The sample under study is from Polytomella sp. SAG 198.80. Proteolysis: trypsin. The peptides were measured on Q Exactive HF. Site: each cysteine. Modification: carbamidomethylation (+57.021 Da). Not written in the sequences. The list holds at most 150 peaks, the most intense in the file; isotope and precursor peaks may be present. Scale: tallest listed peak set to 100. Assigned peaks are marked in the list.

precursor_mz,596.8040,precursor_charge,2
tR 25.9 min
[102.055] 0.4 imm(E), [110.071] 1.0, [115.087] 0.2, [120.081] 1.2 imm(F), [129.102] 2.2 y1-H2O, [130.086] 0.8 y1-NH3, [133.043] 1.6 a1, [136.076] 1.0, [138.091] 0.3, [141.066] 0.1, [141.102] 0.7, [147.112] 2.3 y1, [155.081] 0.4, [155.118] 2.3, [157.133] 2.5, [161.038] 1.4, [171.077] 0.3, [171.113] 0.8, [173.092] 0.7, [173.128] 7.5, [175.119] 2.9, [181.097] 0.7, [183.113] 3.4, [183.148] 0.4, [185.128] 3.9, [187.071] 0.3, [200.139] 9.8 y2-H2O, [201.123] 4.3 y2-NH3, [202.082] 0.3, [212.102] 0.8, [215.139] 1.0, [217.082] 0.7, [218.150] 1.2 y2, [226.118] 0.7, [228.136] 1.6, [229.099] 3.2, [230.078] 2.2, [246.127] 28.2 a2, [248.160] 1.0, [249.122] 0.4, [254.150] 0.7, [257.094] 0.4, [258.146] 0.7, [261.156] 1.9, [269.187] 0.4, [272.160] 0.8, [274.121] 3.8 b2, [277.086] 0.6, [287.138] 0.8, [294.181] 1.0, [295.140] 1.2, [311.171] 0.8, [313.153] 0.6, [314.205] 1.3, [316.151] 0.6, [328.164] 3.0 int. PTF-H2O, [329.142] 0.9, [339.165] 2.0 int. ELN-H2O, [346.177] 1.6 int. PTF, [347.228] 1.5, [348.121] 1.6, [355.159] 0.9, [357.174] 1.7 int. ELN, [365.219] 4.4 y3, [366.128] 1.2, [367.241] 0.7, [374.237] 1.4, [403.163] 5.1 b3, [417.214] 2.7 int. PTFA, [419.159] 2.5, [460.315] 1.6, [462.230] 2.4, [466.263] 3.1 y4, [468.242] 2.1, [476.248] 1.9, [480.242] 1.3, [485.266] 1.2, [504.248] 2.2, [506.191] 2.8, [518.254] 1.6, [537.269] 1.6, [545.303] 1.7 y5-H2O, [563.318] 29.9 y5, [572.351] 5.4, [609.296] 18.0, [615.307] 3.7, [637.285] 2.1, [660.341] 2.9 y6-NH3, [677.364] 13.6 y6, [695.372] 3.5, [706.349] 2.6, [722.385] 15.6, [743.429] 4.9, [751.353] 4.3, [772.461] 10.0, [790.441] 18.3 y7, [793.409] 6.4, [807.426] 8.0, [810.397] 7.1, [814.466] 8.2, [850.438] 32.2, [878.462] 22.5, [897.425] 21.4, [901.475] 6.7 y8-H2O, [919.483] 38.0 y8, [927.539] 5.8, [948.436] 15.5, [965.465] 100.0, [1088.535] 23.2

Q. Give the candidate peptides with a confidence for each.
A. CIELNPTFAK
How sure: 99%
Other candidates: none

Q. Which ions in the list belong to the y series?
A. y1, y2, y3, y4, y5, y6, y7 and y8.

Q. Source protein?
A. STI1 domain-containing protein (PPAR00522_LOCUS22116, A0A7S0VN33, Polytomella parva), residues 467 to 476.

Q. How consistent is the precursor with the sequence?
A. The error is -2.0 ppm, given a calculated m/z of 596.8052.